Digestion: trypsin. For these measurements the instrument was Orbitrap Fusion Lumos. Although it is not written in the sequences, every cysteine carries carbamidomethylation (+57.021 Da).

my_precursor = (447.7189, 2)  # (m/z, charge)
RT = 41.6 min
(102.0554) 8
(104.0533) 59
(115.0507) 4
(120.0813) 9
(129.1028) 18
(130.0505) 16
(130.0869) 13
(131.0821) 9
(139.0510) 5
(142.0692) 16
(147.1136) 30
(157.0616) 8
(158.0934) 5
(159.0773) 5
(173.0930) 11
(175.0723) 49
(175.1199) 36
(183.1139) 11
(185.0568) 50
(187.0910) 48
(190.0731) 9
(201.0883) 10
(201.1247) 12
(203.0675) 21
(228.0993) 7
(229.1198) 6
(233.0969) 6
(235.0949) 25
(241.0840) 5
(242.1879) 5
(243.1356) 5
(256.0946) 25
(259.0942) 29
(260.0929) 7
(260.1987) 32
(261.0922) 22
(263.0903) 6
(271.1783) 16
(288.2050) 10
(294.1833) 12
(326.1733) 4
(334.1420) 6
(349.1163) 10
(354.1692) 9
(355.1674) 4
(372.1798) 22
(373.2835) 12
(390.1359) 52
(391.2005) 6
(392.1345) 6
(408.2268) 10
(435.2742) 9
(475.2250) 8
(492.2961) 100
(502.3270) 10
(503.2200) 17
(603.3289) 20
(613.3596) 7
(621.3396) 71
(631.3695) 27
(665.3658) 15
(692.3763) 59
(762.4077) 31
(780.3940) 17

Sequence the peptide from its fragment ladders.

Precursor (2+) at m/z 447.7189: neutral mass 893.423 Da.

With water plus a proton (19.018) as the starting point, the y ladder from the C-terminus reads:
y1 175.1199: +156.1021 = R
y2 288.2050: +113.0851 = L/I
y3 435.2742: +147.0692 = F
y4 492.2961: +57.0219 = G
y5 621.3396: +129.0435 = E
y6 692.3763: +71.0367 = A
The whole peptide (MH+) lies 202.05 above the last y ion, matching maybe D + S; order not shown

Combined: <gap 202.05>AEGFLR. These steps give only the mass of each gap. Each L may be isoleucine.

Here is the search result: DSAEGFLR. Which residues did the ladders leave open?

The gap of 202.05 is DS, calculated 202.059.
Calculated mass 893.424 Da; observed 893.423 Da.

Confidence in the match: very high
Assignments:
* 492.30 = y4+
* 621.34 = y5+
* 692.38 = y6+
* 185.06 = b2-H2O+
* 175.07 = a2+
* 175.12 = y1+
* 256.09 = b3-H2O+
* 203.07 = b2+
* 603.33 = y5-H2O+
* 271.18 = y2-NH3+
* 288.21 = y2+
* 120.08 = imm. F
* 435.27 = y3+
* 102.06 = imm. E
* 334.14 = internal EGF
* 158.09 = y1-NH3+
Probable co-eluting peptide: MMEEIIK, 2+, precursor 447.23. Ions: y1+ 147.11, y2+ 260.20, b2+ 263.09, y3+ 373.28, b3+ 392.13, y4+ 502.33, y5+ 631.37, y6+ 762.41